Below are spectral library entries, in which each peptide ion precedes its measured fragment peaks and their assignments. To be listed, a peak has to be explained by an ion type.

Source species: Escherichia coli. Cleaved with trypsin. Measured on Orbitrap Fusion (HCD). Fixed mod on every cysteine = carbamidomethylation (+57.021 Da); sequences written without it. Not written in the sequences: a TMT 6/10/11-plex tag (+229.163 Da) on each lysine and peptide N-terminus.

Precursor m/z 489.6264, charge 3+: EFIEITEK
120.080 : 15 [immonium F]; 244.160 : 7 [y(2)-H2O++]; 331.222 : 3 [a(1)]; 359.218 : 29 [b(1)]; 359.254 : 3 [y(1)-NH3]; 376.281 : 84 [y(1)]
478.291 : 13 [a(2)]; 487.313 : 10 [y(2)-H2O]; 505.324 : 52 [y(2)]; 506.286 : 69 [b(2)]; 588.361 : 4 [y(3)-H2O]; 591.376 : 14 [a(3)]
606.371 : 66 [y(3)]; 619.370 : 57 [b(3)]; 719.452 : 6 [y(4)]; 720.418 : 12 [a(4)]; 748.413 : 100 [b(4)]; 861.497 : 7 [b(5)]
Conf.: confident, 99%

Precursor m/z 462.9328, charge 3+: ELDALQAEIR
158.092 : 5 [y(1)-NH3]; 173.092 : 2 [int(AE-CO)]; 175.118 : 20 [y(1)]; 183.076 : 2 [int(AE-H2O)]; 201.087 : 3 [int(AE)]; 271.176 : 7 [y(2)-NH3]
288.202 : 27 [y(2)]; 299.668 : 8 [y(5)-H2O++]; 311.135 : 3 [int(QAE-H2O)]; 329.145 : 3 [int(QAE)]; 359.218 : 12 [b(1)]; 399.233 : 3 [y(3)-H2O]
417.245 : 8 [y(3)]; 472.302 : 9 [b(2)]; 488.282 : 26 [y(4)]; 587.329 : 100 [b(3)]; 598.329 : 5 [y(5)-H2O]; 599.314 : 17 [y(5)-NH3]
616.340 : 26 [y(5)]; 658.366 : 57 [b(4)]; 729.422 : 2 [y(6)]; 743.453 : 3 [a(5)]; 771.450 : 7 [b(5)]
Conf.: confident, 99%